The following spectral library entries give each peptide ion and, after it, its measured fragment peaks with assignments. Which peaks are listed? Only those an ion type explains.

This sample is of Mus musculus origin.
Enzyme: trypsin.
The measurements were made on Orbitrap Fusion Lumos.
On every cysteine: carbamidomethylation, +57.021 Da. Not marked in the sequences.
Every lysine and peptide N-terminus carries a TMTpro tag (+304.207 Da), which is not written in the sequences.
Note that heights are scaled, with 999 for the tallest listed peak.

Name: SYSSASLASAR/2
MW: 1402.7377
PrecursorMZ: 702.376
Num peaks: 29
112.087 115 imm R-17
136.075 201 imm Y
157.108 65 y1-18
158.092 224 y1-17
175.118 999 y1
229.129 133 y2-17
246.156 123 y2
305.214 271 whole tag
316.161 92 y3-17
333.187 140 y3
364.251 117 a1
387.199 60 y4-17
392.246 205 b1
404.224 152 y4
517.308 169 y5
555.308 87 b2
604.344 69 y6
624.331 91 b3-18
642.341 120 b3
675.379 84 y7
711.363 173 b4-18
729.373 157 b4
762.408 110 y8
800.411 166 b5
849.441 147 y9
869.429 161 b6-18
887.440 352 b6
1012.503 148 y10
1071.569 86 b8
Est. probability: 99%